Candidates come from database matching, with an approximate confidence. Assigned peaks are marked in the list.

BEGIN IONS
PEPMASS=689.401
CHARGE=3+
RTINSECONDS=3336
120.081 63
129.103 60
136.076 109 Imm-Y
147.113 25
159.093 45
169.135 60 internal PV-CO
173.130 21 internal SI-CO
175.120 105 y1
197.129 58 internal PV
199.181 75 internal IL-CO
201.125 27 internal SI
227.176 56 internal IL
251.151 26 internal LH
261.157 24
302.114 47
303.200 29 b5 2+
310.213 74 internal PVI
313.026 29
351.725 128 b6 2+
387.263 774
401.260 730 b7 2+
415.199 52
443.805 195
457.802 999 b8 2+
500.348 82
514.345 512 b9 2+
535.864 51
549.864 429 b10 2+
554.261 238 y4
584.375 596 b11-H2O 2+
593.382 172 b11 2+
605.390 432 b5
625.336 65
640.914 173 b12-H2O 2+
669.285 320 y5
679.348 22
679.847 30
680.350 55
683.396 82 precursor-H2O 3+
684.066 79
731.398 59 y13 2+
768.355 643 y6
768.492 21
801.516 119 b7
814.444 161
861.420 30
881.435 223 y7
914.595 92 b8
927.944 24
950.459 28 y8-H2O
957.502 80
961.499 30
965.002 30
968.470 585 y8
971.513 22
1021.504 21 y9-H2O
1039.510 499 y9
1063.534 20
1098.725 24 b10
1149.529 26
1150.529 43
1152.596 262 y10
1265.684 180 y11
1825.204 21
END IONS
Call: VVRLHPVILASIVDSYER
Estimated confidence: 99%
Alternatives: none in contention
Mods: none
Chemical formula: C94H156N26O26
Explained intensity: 79%
Bonds covered: 11 of 17
Protein match: Eukaryotic translation initiation factor 3 subunit F (EIF3F, O00303)
Precursor neutral mass: 2065.181 Da
Residues the ladder does not order: V1-H5, S15-E17

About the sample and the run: Sample organism: Homo sapiens. Proteolysis was carried out with trypsin. The spectra were recorded with HCD fragmentation.